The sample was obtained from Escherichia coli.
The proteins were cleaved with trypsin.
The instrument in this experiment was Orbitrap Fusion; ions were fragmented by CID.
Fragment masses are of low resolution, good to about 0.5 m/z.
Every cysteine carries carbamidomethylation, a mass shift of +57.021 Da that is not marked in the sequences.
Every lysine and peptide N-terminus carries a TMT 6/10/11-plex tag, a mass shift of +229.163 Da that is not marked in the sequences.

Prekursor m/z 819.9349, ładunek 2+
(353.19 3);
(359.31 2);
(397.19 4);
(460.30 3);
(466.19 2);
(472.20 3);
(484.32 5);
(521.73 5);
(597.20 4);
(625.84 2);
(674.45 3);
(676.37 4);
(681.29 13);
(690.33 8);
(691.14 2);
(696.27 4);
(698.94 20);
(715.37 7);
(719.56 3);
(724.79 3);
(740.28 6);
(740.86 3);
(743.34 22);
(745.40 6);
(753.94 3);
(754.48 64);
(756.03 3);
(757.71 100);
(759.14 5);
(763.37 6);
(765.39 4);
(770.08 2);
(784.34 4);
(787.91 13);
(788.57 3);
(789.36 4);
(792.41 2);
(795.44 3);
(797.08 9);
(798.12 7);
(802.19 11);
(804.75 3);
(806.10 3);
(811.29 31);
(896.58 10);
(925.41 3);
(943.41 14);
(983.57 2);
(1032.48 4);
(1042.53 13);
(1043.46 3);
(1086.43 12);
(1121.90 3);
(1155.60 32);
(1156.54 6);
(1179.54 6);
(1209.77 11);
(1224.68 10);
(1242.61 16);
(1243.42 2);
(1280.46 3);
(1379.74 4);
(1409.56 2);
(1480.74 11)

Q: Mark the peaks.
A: 397.19 y3; 484.32 y4; 597.20 y5; 896.58 y8; 1179.54 y11; 359.31 b1; 460.30 b2; 743.34 b5; 943.41 b7; 1042.53 b8; 1155.60 b9; 1242.61 b10; 1379.74 b11; 690.33 b11^2; 754.48 b12^2; 466.19 y4-H2O; 925.41 b7-H2O; 1224.68 b10-H2O; 681.29 b11-H2O^2; 715.37 a5; 811.29 precursor-H2O^2; 1043.46 b8 13C; 1156.54 b9 13C; 1243.42 b10 13C

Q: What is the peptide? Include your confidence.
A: ETPADAEVISHQL (99%)

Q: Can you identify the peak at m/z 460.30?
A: The annotation at m/z 460.30 is b2, which stands for the first 2 residues (ET), charge 1+.

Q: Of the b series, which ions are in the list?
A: b1, b2, b5, b7, b8, b9, b10, b11 and b12.